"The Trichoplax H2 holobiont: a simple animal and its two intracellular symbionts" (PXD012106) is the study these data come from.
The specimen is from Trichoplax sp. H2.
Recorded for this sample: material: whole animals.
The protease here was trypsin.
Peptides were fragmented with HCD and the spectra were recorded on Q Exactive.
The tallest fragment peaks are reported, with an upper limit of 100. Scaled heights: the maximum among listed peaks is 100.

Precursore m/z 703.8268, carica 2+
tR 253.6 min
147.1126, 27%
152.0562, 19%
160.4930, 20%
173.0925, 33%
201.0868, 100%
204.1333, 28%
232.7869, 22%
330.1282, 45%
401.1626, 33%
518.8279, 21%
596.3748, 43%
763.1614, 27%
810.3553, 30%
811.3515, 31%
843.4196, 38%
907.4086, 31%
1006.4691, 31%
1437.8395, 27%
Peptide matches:
- AEEAVAM[Oxidation]AEEAAAK | highly likely
Elemental formula: C57H95N15O24S
Theoretical neutral mass: 1405.6395 Da
Share of listed intensity explained: 56%
Bond coverage: 5 of 13
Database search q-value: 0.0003
Precursor neutral mass: 1405.639 Da
Stretches of unproven order: A1-E2, A6-A13
Matched peaks: 147.1126 -> y1 | 173.0925 -> a2 | 201.0868 -> b2 | 330.1282 -> b3 | 401.1626 -> b4 | 843.4196 -> y9-64 | 907.4086 -> y9 | 1006.4691 -> y10